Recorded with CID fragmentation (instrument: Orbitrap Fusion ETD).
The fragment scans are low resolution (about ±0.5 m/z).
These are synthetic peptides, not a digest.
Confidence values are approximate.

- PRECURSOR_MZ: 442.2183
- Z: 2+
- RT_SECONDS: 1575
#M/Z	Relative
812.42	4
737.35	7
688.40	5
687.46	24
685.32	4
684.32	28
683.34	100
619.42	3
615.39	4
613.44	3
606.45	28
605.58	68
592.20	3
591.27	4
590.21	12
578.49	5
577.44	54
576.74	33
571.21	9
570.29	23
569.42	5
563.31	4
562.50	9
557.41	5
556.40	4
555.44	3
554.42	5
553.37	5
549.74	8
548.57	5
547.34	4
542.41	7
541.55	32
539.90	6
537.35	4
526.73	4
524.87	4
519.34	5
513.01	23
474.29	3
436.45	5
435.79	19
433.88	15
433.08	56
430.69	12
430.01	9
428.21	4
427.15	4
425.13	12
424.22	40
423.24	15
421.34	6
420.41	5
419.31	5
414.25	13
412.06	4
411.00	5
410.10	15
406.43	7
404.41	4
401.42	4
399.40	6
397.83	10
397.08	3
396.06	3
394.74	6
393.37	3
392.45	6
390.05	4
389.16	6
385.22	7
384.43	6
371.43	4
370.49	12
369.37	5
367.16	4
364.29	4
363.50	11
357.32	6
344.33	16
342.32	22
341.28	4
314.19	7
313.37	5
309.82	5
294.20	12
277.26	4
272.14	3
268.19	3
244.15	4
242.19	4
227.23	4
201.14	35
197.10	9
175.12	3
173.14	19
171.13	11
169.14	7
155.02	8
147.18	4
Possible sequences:
- AELM[Oxidation]EFK: secure, 99%
Error: +7.2 ppm
Matched intensity: 33%
Bond coverage: 6 of 6
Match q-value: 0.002
Annotated peaks: 147.18 y1, 173.14 a2, 201.14 b2, 294.20 y2, 314.19 b3, 342.32 y5++, 397.83 y6-H2O++, 423.24 y3, 433.08 prec-H2O++, 570.29 y4, 571.21 y4 13C, 590.21 b5, 591.27 b5 13C, 683.34 y5, 684.32 y5 13C, 737.35 b6, 812.42 y6